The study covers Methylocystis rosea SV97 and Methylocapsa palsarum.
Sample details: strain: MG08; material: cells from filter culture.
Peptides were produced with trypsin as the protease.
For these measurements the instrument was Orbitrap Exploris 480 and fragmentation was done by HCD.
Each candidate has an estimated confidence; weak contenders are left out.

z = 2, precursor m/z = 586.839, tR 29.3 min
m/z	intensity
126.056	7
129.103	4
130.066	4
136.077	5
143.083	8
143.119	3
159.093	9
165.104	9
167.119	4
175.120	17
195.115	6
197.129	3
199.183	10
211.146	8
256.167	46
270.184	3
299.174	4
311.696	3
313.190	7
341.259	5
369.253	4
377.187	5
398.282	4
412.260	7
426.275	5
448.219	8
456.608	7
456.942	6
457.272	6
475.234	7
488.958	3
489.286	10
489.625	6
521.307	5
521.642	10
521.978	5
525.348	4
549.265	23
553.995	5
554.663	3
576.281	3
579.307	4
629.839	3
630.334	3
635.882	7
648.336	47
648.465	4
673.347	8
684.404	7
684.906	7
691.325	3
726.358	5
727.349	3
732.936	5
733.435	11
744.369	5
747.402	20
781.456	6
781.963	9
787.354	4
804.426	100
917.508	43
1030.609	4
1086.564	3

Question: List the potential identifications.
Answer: AAIIGVVTASDR
Match confidence: firm

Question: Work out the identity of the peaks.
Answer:
804.426: y8
648.336: y6
256.167: b3
917.508: y9
549.265: y5
747.402: y7
175.120: y1
448.219: y4
143.083: b2
341.259: a4
426.275: b5
369.253: b4
525.348: b6
398.282: a5
270.184: internal IGV